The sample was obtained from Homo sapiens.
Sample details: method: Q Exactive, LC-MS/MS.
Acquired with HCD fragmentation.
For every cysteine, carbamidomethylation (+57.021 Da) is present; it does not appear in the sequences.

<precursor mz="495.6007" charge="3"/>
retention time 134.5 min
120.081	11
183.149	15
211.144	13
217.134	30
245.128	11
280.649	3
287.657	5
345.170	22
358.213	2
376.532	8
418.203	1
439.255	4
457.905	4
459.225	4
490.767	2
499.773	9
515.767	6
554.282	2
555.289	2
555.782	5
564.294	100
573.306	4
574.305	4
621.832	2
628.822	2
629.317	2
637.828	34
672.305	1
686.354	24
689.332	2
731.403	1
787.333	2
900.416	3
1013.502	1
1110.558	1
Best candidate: LPFPIIDDRNRE 99%
Error: +1.3 ppm
Bonds covered: 8 of 11
Protein match: Peroxiredoxin-6 (PRDX6, P30041)
Order taken from the database: I6-D7, N10-E12
Peak assignments:
120.081  imm. F
183.149  a(2)+
211.144  b(2)+
217.134  internal PF-CO
245.128  internal PF
287.657  y(4)++
345.170  y(5)++
358.213  b(3)+
376.532  y(9)+++
418.203  y(3)+
439.255  internal PIID
457.905  y(11)+++
459.225  y(7)++
515.767  y(8)++
554.282  internal PIIDD
555.289  y(9)-H2O++
555.782  y(9)-NH3++
564.294  y(9)++
574.305  y(4)+
628.822  y(10)-H2O++
629.317  y(10)-NH3++
637.828  y(10)++
672.305  y(5)-NH3+
686.354  y(11)++
689.332  y(5)+
787.333  y(6)-NH3+
900.416  y(7)-NH3+
1013.502  y(8)-NH3+
1110.558  y(9)-NH3+